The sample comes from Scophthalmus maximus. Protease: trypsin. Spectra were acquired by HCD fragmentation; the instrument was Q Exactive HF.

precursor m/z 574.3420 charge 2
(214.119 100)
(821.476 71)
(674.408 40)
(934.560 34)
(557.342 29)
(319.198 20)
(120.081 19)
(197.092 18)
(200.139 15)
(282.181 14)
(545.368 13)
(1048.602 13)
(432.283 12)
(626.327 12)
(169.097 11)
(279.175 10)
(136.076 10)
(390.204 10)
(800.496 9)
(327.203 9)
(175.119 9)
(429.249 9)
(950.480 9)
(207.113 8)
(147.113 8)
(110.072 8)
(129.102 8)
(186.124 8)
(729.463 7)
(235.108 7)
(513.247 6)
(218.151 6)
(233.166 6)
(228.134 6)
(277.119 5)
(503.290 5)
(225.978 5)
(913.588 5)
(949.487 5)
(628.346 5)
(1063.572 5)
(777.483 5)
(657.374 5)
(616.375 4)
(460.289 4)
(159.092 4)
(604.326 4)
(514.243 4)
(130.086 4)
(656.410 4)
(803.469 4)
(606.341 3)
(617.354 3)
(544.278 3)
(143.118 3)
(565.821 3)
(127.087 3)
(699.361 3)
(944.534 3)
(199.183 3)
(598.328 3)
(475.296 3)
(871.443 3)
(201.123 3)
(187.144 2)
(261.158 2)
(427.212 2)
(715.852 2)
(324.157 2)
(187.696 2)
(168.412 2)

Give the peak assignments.
120.081 F immonium; 129.102 y1-H2O; 130.086 y1-NH3; 147.113 y1; 186.124 a2; 197.092 b2-NH3; 200.139 y2-H2O; 201.123 y2-NH3; 214.119 b2; 218.151 y2; 228.134 int(NI); 233.166 int(IF-CO); 261.158 int(IF); 277.119 int(FE); 319.198 y3; 327.203 b3; 390.204 int(IFE); 432.283 y4; 503.290 int(IFEI); 545.368 y5; 565.821 prec-NH3++; 674.408 y6; 803.469 y7-H2O; 821.476 y7; 934.560 y8; 1048.602 y9

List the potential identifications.
#1 VNIFEILTAK (0.99)
Apparently also in the isolation window: DFLHLPPEIVPATLR (3+), giving 175.119 y1; 460.289 y4; 513.247 b4; 557.342 y5; 626.327 b5; 656.410 y6